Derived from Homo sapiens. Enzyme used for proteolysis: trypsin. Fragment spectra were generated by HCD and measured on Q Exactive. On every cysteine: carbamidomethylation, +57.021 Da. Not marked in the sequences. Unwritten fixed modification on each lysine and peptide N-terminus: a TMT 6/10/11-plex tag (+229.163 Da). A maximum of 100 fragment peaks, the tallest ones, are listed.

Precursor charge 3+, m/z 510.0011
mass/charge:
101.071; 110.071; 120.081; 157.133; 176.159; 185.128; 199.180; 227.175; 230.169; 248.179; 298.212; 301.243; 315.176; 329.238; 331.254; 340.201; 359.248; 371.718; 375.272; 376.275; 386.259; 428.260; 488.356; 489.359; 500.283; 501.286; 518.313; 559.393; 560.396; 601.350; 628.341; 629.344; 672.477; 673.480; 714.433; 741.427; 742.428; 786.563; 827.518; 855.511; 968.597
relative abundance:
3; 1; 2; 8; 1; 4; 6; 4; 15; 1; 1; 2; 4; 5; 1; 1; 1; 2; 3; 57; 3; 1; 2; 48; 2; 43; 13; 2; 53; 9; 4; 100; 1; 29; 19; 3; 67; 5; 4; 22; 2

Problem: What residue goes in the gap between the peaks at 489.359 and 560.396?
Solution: Difference 71.037, in line with alanine (A) (residue mass 71.037).

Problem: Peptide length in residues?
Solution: The peptide has 10 residues.

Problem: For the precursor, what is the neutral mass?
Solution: In daltons, 1526.981, from (m/z − 1.00728) × 3.

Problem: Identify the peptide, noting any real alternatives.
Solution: VGDQILLAIK 99%

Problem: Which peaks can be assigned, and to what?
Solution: 629.344: b4; 742.428: b5; 376.275: y1; 560.396: y3; 489.359: y2; 501.286: b3; 673.480: y4; 855.511: b6; 714.433: a5; 230.169: whole tag; 601.350: a4; 157.133: int LA-CO; 199.180: int IL-CO; 786.563: y5; 329.238: b1; 227.175: int IL; 185.128: int LA; 827.518: a6; 386.259: b2; 101.071: Imm-Q; 968.597: b7; 301.243: a1; 298.212: int LLA; 359.248: y1-NH3

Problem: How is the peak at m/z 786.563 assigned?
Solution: The signal at m/z 786.563 is annotated y5: the last 5 residues (LLAIK), charge 1+.